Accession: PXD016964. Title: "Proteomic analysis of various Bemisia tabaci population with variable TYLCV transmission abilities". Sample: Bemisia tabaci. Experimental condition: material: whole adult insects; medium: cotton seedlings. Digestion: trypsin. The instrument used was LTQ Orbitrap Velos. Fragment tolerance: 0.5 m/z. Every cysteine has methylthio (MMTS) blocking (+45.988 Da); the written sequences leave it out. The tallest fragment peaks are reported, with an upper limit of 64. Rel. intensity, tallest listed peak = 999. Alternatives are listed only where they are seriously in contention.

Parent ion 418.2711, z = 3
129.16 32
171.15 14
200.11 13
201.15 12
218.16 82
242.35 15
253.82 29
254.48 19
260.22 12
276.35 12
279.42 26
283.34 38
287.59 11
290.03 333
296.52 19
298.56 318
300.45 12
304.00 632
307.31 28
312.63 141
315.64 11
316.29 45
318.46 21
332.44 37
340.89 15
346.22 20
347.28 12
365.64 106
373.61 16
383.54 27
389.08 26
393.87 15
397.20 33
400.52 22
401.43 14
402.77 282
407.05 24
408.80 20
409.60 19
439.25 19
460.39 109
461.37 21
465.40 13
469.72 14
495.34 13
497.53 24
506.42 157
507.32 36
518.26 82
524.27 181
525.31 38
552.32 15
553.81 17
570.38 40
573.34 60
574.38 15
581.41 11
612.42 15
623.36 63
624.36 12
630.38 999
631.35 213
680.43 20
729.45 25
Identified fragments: 630.38 y6 | 631.35 y6 M+1 | 524.27 b5 | 506.42 y10^2 | 312.63 b6^2 | 460.39 y4 | 365.64 y7^2 | 218.16 b4-H2O^2 | 623.36 b6 | 573.34 y5 | 570.38 y11^2 | 525.31 b5 M+1 | 397.20 b8^2 | 129.16 y1-H2O | 729.45 y7 | 461.37 y4 M+1 | 680.43 b7 | 574.38 y5 M+1 | 624.36 b6 M+1
Possible peptides: {"IKPNAVGLSLIK": "99%"}
Mods: none; Formula: C58H105N15O15; Calculated monoisotopic mass: 1251.7915 Da; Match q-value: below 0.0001; Neutral mass: 1251.791 Da; Order not shown by the fragments: P3-A5, S9-K12